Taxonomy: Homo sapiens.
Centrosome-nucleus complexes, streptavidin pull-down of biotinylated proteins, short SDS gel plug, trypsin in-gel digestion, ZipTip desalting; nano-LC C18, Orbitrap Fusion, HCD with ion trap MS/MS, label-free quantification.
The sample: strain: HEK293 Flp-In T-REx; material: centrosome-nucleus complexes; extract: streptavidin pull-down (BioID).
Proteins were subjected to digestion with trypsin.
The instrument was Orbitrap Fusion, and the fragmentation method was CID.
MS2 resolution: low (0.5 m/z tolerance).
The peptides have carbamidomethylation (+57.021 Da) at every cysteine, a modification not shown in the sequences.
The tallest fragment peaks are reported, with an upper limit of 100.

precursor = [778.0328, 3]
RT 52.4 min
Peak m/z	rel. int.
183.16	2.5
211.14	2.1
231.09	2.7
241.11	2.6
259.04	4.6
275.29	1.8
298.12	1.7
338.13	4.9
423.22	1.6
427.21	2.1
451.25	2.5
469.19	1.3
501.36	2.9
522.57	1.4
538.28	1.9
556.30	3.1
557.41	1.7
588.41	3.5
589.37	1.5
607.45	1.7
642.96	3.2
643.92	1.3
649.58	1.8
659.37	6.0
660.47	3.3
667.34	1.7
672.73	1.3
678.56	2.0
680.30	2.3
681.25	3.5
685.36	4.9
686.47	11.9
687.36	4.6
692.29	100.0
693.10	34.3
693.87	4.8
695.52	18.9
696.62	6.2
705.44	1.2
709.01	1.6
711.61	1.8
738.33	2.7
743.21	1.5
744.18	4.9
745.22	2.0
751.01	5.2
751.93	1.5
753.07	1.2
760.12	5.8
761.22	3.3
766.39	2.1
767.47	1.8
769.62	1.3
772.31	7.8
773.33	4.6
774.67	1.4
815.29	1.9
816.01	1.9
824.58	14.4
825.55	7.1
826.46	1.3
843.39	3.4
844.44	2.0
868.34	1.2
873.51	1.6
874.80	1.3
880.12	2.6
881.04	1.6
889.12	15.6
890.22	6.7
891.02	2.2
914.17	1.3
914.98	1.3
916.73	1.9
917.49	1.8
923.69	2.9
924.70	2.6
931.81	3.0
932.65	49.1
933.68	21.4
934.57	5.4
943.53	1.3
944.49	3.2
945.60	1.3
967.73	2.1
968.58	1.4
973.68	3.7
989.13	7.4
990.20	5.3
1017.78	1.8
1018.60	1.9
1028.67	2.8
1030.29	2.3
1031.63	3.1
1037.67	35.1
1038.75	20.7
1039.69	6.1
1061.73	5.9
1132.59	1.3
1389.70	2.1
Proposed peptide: EEPLSEEEPCTSTAIASPEKK (0.99)
Precursor mass error: -0.9 ppm
Share of listed intensity explained: 53%
Bonds covered: 13 of 20
Protein: Nucleolar protein 58 (NOP58, Q9Y2X3)
Residues: 498-518
Protein's organism: Homo sapiens
Precursor neutral mass: 2331.077 Da
Stretches of unproven order: P9-T11, A14-I15, P18-K21
Fragment ions:
ion	m/z
y4	501.36
y5	588.41
y6	659.37
y8	843.39
y9	944.49
y10	1031.63
y13	1389.70
y13(2+)	695.52
y14(2+)	760.12
y15(2+)	824.58
y16(2+)	889.12
y17(2+)	932.65
y18(2+)	989.13
y19(2+)	1037.67
y19(3+)	692.29
b2	259.04
b5	556.30
b6	685.36
b2-H2O	241.11
b3-H2O	338.13
b4-H2O	451.25
a2	231.09
y5 13C	589.37
y6 13C	660.47
y8 13C	844.44
y9 13C	945.60